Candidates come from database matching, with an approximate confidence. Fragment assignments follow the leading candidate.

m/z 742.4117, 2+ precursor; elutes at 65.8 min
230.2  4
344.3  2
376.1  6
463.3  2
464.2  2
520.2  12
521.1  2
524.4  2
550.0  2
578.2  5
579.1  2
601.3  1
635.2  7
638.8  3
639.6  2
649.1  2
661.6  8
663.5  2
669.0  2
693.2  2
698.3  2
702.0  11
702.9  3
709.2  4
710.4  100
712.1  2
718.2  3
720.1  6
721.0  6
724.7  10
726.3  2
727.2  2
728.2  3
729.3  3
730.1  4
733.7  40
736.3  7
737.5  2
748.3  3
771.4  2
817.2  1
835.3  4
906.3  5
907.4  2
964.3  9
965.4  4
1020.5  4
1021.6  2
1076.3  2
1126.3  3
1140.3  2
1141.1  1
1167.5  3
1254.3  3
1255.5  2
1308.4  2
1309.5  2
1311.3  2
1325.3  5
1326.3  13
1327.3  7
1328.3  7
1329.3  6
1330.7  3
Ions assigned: 733.7 precursor-H2O++; 520.2 y3; 964.3 b7; 736.3 y5; 635.2 b4; 376.1 y1; 906.3 y7; 578.2 b3; 965.4 b7 13C; 1020.5 y8; 835.3 b6; 1167.5 y9; 748.3 b5; 718.2 y5-H2O; 464.2 b2; 463.3 y2; 649.1 y4; 579.1 b3 13C; 737.5 y5 13C; 1021.6 y8 13C; 521.1 y3 13C; 907.4 y7 13C
Potential peptides:
- [TMT6plex]-SFNGLSEGSK[TMT6plex] - very high
Modified residues: a TMT 6/10/11-plex tag on the N-terminus and a TMT 6/10/11-plex tag on K10 | Monoisotopic mass: 1482.8084 Da | Precursor error: +0.3 ppm | Explained intensity: 34% | Cleavages seen: 9 of 9 | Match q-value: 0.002 | Species: Mus musculus | Peptide ends: one end was not made by the enzyme

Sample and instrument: Organisms in this study: Homo sapiens and Mus musculus. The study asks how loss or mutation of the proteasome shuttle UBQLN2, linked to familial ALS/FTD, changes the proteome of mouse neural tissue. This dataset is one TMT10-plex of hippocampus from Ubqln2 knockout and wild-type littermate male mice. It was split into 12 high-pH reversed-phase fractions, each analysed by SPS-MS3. Recorded for this sample: material: hippocampus; tmt channels: Ubqln2 knockout and wild type littermates mixed; method: TMT10-plex SPS-MS3, Orbitrap Fusion; fraction: 9. The digesting enzyme was trypsin. The peptide ions were fragmented by CID. Fragment tolerance: 0.5 m/z.